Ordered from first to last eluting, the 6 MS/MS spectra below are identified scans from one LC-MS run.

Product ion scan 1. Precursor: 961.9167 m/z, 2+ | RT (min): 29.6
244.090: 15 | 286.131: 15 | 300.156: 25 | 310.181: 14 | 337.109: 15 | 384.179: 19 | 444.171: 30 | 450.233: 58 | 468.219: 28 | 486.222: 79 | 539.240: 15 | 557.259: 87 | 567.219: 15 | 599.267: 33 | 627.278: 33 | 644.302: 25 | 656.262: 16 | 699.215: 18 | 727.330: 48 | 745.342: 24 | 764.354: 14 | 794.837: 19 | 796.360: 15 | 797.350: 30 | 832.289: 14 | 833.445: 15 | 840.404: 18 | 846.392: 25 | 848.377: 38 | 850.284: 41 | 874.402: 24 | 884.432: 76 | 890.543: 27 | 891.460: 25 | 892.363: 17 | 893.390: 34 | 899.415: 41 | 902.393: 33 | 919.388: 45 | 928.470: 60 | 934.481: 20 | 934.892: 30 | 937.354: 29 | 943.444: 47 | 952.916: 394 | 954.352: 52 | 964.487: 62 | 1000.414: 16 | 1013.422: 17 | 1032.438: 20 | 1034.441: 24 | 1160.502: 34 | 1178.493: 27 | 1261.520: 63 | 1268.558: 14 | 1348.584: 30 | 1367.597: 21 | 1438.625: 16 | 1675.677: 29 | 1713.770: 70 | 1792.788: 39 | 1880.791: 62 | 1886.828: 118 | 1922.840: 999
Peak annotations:
mz,ion
300.156,b3
310.181,y2
450.233,y4-H2O
486.222,b5
539.240,b6-H2O
557.259,b6
727.330,b8-H2O
745.342,b8
797.350,y7-H2O
874.402,b9-H2O
902.393,y8
952.916,p-H2O(2+)
1013.422,y9-H2O
1160.502,y10-H2O
1178.493,y10
1261.520,y11-H2O
1348.584,y12-H2O
1922.840,p
Top candidate: IDAGEASTFESTDMTGYK (prob. 90%)
Calculated monoisotopic mass: 1921.8251 Da
Explained intensity: 58%
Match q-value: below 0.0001
From protein: Susd and RagB outer membrane lipoprotein (SAMN05444388_10227, A0A1M5IBB6)

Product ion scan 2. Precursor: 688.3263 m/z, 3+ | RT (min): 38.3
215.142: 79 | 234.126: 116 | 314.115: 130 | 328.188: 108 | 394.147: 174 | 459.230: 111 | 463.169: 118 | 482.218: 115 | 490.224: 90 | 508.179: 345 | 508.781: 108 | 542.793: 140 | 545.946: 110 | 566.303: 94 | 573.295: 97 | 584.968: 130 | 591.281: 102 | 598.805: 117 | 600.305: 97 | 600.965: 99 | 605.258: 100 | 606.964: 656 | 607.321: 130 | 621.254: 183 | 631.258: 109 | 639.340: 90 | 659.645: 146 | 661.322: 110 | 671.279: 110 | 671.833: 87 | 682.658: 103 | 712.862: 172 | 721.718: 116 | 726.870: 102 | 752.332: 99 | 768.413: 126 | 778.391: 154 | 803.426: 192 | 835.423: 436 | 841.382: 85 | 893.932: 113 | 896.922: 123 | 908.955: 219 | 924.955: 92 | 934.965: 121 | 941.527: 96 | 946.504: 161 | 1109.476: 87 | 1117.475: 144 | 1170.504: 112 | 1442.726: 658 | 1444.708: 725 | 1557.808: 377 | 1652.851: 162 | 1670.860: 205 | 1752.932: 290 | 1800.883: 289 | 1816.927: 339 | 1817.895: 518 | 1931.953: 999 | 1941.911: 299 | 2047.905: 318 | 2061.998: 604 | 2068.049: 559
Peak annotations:
mz,ion
394.147,b3
508.179,b4
682.658,p-NH3(3+)
712.862,y12-H2O(2+)
778.391,y13(2+)
803.426,y14-CH4SO(2+)
835.423,y14(2+)
908.955,y15(2+)
946.504,y8
1117.475,b9
1442.726,y12
1816.927,y15
1931.953,y16
Top candidate: MDFNLTEEHLM[Oxidation]IQQAAR (prob. 90%)
Calculated monoisotopic mass: 2061.9612 Da
Explained intensity: 31%
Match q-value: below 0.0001

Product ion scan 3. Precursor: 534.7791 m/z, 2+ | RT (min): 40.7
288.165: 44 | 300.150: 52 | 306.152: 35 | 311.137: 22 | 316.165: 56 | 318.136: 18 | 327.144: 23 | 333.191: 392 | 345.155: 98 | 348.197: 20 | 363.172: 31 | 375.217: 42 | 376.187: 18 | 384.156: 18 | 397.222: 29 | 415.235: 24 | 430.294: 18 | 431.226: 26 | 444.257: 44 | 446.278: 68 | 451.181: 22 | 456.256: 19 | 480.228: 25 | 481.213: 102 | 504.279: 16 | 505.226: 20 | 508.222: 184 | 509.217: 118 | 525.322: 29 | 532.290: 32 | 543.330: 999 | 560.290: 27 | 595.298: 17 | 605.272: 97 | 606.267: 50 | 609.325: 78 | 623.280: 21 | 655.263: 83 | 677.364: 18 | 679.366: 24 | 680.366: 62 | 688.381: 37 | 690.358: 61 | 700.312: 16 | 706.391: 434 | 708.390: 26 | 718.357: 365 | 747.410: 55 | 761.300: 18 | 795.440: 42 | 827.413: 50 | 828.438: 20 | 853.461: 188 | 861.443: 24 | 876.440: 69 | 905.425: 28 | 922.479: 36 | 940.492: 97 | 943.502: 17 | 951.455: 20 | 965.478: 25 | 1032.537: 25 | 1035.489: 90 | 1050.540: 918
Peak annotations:
mz,ion
311.137,FY internal
316.165,y2-NH3
333.191,y2
345.155,b3-H2O
363.172,b3
397.222,PLW internal
446.278,y3
508.222,b4-H2O
525.322,y4-H2O
543.330,y4
560.290,YPLW internal
605.272,b5-H2O
623.280,b5
706.391,y5
718.357,b6-H2O
853.461,y6
905.425,b7-NH3
922.479,y7-H2O
940.492,y7
Top candidate: QSFYPLWK (prob. 99%)
Calculated monoisotopic mass: 1067.5440 Da
Explained intensity: 55%
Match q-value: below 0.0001
From protein: Type IV secretion system putative lipoprotein virB7 (SAMN05444388_10113, A0A1M5FMN5)

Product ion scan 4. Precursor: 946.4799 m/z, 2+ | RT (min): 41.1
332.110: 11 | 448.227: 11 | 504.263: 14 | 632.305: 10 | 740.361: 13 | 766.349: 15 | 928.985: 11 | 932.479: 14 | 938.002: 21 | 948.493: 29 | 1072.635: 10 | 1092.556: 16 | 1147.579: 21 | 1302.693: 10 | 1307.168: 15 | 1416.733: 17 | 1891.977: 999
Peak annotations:
mz,ion
504.263,y4
632.305,b6
1147.579,y10
1416.733,y13
1891.977,p
Top candidate: [Gln->pyro-Glu]-QINHVGLITEVNSDEIK (prob. 90%)
Calculated monoisotopic mass: 1890.9687 Da
Explained intensity: 86%
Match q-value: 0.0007
From protein: NlpC/P60 family protein (SAMN05444388_101515, A0A1M5GQA4)

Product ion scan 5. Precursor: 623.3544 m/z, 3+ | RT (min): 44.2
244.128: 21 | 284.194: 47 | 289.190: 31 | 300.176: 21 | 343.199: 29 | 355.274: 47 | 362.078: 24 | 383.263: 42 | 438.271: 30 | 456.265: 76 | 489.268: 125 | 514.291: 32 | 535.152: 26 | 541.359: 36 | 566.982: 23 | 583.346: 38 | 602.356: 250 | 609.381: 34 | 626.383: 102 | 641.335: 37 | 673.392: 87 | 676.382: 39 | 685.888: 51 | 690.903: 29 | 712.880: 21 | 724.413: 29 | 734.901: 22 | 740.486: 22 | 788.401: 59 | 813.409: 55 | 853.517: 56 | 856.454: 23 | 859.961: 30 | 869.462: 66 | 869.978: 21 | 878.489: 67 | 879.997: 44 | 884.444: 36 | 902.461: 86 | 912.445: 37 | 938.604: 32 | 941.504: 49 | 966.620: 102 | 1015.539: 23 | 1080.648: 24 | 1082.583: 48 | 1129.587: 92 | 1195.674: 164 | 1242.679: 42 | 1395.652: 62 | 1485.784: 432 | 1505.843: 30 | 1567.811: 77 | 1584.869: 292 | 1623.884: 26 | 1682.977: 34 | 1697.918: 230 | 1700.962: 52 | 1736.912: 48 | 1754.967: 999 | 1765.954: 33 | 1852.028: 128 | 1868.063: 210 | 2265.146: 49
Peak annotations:
mz,ion
244.128,DK internal
284.194,b3
289.190,y3
343.199,VDK internal
355.274,a4
383.263,b4
489.268,y5
602.356,y6
626.383,b6
673.392,y7
685.888,y14(2+)
788.401,y8
853.517,b9
869.462,y18-NH3(2+)
884.444,y9-H2O
902.461,y9
1015.539,y10
1080.648,b11
1129.587,y12
1195.674,b12
1242.679,y13
1485.784,y15
1567.811,y16-NH3
1584.869,y16
1697.918,y17
1754.967,y18
1868.063,p
Top candidate: IGLVDKIGGLNDAIAEAAK (prob. 99%)
Calculated monoisotopic mass: 1867.0415 Da
Explained intensity: 71%
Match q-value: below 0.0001

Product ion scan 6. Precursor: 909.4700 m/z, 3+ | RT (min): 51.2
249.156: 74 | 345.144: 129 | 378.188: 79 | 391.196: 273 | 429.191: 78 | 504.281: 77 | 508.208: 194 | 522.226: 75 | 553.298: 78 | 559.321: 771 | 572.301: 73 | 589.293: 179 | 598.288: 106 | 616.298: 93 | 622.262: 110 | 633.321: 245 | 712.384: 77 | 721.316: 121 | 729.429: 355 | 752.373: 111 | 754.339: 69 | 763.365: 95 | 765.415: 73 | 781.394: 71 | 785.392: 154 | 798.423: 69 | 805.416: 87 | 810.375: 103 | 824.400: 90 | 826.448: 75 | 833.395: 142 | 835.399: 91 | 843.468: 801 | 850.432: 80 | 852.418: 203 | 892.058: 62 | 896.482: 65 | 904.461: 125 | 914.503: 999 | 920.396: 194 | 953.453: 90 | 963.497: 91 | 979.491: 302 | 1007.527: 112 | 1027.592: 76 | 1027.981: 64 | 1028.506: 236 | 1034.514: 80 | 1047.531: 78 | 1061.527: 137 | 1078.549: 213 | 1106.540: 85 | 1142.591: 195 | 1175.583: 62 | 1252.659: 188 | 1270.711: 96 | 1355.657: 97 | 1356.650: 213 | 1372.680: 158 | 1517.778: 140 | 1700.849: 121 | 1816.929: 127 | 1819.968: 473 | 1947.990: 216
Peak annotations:
mz,ion
249.156,a2
391.196,b3
504.281,b4
559.321,y5
616.298,b5-NH3
633.321,b5
729.429,y7
763.365,b6-NH3
826.448,y8-NH3
843.468,y8
914.503,y9
979.491,b8
1027.592,y10
1047.531,y19(2+)
1061.527,b9-NH3
1078.549,b9
1175.583,b10-NH3
1252.659,y12-H2O
1355.657,b11
1517.778,y14-NH3
Top candidate: LYNLEFAQVNYTQDIANGINLNAK (prob. 90%)
Calculated monoisotopic mass: 2725.3711 Da
Explained intensity: 49%
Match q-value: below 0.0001
From protein: Carboxypeptidase-like regulatory domain-containing protein (Fjoh_0129, A5FNP6)

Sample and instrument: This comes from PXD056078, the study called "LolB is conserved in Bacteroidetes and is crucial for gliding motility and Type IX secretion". The sample comes from Flavobacterium johnsoniae. Enzymatic digestion was performed using trypsin. The data come from timsTOF Pro.